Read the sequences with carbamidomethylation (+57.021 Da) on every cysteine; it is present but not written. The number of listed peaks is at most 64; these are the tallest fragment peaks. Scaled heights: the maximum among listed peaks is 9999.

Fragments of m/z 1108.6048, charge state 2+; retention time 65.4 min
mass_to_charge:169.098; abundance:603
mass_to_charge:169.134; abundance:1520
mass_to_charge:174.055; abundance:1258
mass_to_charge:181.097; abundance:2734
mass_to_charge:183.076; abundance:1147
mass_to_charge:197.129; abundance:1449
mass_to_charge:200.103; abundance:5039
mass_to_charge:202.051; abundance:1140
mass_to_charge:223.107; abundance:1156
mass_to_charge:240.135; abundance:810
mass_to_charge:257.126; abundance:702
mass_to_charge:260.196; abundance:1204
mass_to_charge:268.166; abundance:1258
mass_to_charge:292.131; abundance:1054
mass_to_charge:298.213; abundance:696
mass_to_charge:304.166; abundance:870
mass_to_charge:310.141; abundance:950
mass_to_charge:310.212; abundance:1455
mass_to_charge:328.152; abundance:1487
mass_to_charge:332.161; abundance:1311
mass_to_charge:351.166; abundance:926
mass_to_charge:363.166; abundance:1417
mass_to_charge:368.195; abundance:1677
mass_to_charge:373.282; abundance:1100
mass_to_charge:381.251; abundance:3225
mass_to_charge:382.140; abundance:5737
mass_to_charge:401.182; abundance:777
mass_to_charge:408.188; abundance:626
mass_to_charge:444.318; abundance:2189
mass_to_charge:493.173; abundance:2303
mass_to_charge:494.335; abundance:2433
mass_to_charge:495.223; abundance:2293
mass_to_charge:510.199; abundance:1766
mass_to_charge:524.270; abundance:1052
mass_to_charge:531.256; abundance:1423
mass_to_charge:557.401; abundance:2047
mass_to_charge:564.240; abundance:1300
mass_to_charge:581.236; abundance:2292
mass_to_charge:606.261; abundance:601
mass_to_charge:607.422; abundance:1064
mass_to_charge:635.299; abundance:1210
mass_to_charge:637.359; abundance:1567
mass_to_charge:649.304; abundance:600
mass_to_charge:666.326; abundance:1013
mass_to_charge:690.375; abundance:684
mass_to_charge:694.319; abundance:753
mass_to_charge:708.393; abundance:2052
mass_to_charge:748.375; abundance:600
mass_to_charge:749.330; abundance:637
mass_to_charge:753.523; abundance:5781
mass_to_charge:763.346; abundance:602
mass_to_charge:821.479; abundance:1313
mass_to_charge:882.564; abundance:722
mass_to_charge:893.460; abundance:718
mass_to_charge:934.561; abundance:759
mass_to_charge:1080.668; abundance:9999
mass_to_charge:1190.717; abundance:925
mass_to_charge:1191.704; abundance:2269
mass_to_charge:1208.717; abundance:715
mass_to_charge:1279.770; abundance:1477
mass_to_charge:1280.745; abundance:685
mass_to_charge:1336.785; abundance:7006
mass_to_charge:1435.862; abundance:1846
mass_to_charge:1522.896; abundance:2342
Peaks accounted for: {"y2": 260.196, "y3": 373.282, "y4": 444.318, "y5": 557.401, "y7": 753.523, "y8": 882.564, "y10": 1080.668, "y11": 1208.717, "y12": 1279.770, "y13": 1336.785, "y14": 1435.862, "y15": 1522.896, "b2": 200.103, "b3": 363.166, "b4": 581.236, "b5": 694.319, "y11-H2O": 1190.717, "y11-NH3": 1191.704, "b2-NH3": 183.076, "b6-H2O": 763.346, "a5": 666.326, "int. PV-CO": 169.134, "int. PV": 197.129, "int. GAQ": 257.126, "int. QY": 292.131, "int. LAI": 298.213, "int. W(diox)L-CO": 304.166, "int. PTE-H2O": 310.141, "int. PVL": 310.212, "int. PTE": 328.152, "int. W(diox)L": 332.161, "int. PVLA": 381.251, "int. YW(diox)": 382.140, "int. PVLAI": 494.335, "int. YW(diox)L": 495.223, "int. QYW(diox)": 510.199, "int. PTEPV": 524.270, "int. PVLAIL": 607.422, "int. PTEPVL": 637.359}
Peptide: AQYW(diox)LSVGAQPTEPVLAILK
Reliability: 0.90
Other contenders: none in contention
Modifications: dioxidation on W4 | Calculated mass: 2215.1889 Da | Mass error: +2.8 ppm | Intensity explained: 75% | Bonds covered: 15 of 19 | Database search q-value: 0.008 | Source protein: Small ribosomal subunit protein bS16 (rpsP, A0ABY6ICD4) | Location: 56-75 | Measured neutral mass: 2215.195 Da | Residues whose order the peaks leave open: A1-Q2, P11-T12, P14-V15, L19-K20

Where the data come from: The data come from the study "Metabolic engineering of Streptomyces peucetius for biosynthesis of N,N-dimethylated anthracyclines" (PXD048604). The sample originates from Streptomyces peucetius subsp. caesius. The protein sample was treated with trypsin for digestion. Acquired on Q Exactive HF with HCD.